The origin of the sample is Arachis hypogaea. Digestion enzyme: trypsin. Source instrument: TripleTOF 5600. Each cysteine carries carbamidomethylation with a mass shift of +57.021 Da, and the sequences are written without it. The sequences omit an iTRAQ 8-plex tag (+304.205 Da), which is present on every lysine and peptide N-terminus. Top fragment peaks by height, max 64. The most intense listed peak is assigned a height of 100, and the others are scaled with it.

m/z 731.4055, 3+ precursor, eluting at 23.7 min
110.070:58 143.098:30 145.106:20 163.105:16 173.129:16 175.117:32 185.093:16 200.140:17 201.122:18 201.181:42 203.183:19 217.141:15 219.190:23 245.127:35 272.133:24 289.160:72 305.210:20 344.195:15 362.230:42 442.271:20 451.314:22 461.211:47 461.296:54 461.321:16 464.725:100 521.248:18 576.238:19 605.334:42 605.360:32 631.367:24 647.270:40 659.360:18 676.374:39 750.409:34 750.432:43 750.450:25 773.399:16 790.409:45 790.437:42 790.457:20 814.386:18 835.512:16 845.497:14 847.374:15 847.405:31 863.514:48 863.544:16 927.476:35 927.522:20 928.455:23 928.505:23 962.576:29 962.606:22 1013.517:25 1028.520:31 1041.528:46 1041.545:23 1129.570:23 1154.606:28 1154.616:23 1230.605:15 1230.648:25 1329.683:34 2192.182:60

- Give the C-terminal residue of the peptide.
  Arginine [R].

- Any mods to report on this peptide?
  Modifications to report: none.

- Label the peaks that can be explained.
  175.117 is y1 +R; 605.334 is y5; 676.374 is y6 +A; 790.409 is y7 +N; 927.476 is y8 +H; 1028.520 is y9 +T; 1129.570 is y10 +T; 1230.605 is y11 +T; 1329.683 is y12 +V; 362.230 is b1 +G; 461.296 is b2 +V; 750.432 is b5 +TST; 863.514 is b6 +I; 962.576 is b7 +V; 245.127 is y2-17; 344.195 is y3-17; 659.360 is y6-17; 773.399 is y7-17; 631.367 is b4-18; 845.497 is b6-18; 750.409 is b12-17^2; 835.512 is a6; 2192.182 is prec; 110.070 is immonium H; 305.210 is cleaved tag

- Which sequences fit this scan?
  GVTSTIVTTTHNAPFVSR
Probability: 99%
Runners-up: none close

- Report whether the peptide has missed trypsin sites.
  There are none.

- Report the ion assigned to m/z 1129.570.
  For m/z 1129.570, the assignment is y10: the last 10 residues (TTHNAPFVSR), charge 1+.